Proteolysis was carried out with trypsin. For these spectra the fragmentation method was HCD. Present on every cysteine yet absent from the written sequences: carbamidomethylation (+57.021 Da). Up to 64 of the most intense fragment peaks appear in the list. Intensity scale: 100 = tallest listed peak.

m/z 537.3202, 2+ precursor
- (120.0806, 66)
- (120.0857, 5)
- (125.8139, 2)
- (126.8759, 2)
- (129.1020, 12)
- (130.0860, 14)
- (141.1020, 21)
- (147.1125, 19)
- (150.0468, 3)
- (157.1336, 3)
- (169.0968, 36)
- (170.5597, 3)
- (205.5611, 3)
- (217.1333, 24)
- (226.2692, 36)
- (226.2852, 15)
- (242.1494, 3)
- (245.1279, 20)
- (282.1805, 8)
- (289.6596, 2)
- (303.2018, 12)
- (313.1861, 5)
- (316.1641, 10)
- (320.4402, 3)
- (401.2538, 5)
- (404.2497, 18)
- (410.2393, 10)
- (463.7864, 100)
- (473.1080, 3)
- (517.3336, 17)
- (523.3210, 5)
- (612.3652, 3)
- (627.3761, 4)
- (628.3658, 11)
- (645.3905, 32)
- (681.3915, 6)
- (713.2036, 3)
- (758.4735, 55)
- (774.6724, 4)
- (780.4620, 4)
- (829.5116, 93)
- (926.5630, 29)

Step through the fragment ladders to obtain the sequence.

A precursor at m/z 537.3202 with charge 2+ means a neutral mass of 1072.626 Da.

y ions: C-terminus first, starting mass water plus a proton (19.018):
y1 147.1125: +128.0947 = K
y? 303.2018: +156.0893 = possibly R, or G + V
y? 404.2497: +101.0479 = T
y? 517.3336: +113.0839 = L/I
y? 645.3905: +128.0569 = Q
y? 758.4735: +113.0830 = L/I
y? 829.5116: +71.0381 = A
y? 926.5630: +97.0514 = P
Gap from the last y ion to MH+: 147.07 = F

b series, N-terminal residue first, counted from a proton (1.007):
b2 245.1279: +244.1206 = possibly F + P, or L/I + M
b3 316.1641: +71.0362 = A

From these steps alone: FPALQLT[gap 156.0893]K. Each L may be isoleucine.

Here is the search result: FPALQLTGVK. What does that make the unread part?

156.0893 Da is GV, whose residues add up to 156.090.
Calculated mass 1072.628 Da; observed 1072.626 Da.

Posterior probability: 99%
Assigned peaks: 147.1125 is y1, 303.2018 is y3, 404.2497 is y4, 517.3336 is y5, 645.3905 is y6, 758.4735 is y7, 829.5116 is y8, 926.5630 is y9, 463.7864 is y9^2, 245.1279 is b2, 316.1641 is b3, 129.1020 is y1-H2O, 130.0860 is y1-NH3, 627.3761 is y6-H2O, 628.3658 is y6-NH3, 217.1333 is a2, 141.1020 is int PA-CO, 169.0968 is int PA, 242.1494 is int LQ, 282.1805 is int PAL, 313.1861 is int ALQ, 410.2393 is int PALQ, 523.3210 is int PALQL, 120.0806 is F immonium